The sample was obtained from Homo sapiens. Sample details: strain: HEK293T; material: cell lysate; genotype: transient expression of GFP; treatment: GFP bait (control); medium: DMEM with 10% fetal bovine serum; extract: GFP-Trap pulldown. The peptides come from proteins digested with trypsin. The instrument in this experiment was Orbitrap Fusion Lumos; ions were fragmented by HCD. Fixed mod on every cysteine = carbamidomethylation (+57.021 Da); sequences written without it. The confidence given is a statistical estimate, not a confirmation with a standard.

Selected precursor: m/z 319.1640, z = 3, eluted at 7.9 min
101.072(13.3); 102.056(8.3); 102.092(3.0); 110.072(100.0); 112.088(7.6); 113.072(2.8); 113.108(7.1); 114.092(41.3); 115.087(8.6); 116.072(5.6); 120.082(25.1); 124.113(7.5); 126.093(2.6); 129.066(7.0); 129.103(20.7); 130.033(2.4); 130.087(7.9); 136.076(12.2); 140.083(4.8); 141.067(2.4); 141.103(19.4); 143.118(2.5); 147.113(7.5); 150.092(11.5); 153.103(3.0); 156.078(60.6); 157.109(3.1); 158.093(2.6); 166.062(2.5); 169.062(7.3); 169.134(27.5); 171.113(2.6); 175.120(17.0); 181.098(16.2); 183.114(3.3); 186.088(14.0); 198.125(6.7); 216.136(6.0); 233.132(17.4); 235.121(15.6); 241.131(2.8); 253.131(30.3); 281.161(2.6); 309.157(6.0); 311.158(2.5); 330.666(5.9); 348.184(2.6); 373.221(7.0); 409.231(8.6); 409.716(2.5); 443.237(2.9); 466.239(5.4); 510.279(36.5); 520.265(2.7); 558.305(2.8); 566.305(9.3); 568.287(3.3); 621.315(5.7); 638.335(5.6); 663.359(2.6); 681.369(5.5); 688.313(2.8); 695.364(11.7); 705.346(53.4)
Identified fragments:
101.072 immonium Q
110.072 immonium H
112.088 immonium R-NH3
156.078 y1
233.132 a2
235.121 y2-H2O
253.131 y2
311.158 y5-NH3^2+
348.184 y6^2+
409.231 y3
443.237 internal GQTR
510.279 y4
621.315 y5-NH3
638.335 y5
695.364 y6
Sequences that fit:
- M(ox)LGQTRPH, 0.99
Modified residues: oxidation on M1
Formula: C39H66N14O12S
Theoretical neutral mass: 954.4705 Da
Mass error: -0.4 ppm
Intensity explained: 42%
Bond coverage: 6 of 7
Source protein: Focal adhesion kinase 1 (PTK2, Q05397)
Species: Homo sapiens
Measured neutral mass: 954.470 Da